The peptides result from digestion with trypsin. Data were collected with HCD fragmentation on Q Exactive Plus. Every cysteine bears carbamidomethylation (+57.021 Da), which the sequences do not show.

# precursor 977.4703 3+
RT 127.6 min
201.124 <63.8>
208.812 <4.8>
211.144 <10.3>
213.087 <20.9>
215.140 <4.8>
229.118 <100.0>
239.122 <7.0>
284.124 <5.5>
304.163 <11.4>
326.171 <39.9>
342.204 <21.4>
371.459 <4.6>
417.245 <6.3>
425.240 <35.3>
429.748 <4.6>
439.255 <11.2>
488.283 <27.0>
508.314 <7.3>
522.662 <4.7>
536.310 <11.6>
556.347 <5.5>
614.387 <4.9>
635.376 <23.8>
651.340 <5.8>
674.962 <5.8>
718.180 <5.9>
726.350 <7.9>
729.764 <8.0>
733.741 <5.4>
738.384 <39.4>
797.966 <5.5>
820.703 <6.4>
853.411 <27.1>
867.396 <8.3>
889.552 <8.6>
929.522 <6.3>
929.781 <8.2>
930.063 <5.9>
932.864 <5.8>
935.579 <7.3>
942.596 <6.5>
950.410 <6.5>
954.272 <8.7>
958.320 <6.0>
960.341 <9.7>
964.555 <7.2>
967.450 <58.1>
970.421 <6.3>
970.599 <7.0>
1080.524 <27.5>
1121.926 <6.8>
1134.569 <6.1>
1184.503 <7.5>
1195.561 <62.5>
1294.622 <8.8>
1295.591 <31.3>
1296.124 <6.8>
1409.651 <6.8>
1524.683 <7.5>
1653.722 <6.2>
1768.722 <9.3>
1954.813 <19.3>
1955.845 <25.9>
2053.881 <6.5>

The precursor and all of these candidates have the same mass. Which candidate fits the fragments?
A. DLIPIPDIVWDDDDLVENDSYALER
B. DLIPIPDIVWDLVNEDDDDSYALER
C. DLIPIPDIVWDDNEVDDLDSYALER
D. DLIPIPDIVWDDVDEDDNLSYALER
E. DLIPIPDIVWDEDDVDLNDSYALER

E fits best. Matches (b and y ions) = 16 for A, 14 for B, 15 for C, 15 for D and 20 for E.

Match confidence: 99%
Interpreted peaks:
201.124 a(2)
211.144 IP internal
213.087 PD internal
229.118 b(2)
304.163 y(2)
326.171 y(5)^2
342.204 b(3)
417.245 y(3)
425.240 PDIV internal
439.255 b(4)
488.283 y(4)
536.310 PIPDI internal
635.376 PIPDIV internal
651.340 y(5)
726.350 PDIVWD internal
738.384 y(6)
853.411 y(7)
950.410 y(8)-NH3
967.450 y(8)
1080.524 y(9)
1195.561 y(10)
1294.622 y(11)
1409.651 y(12)
1524.683 y(13)
1653.722 y(14)
1768.722 y(15)
1954.813 y(16)
2053.881 y(17)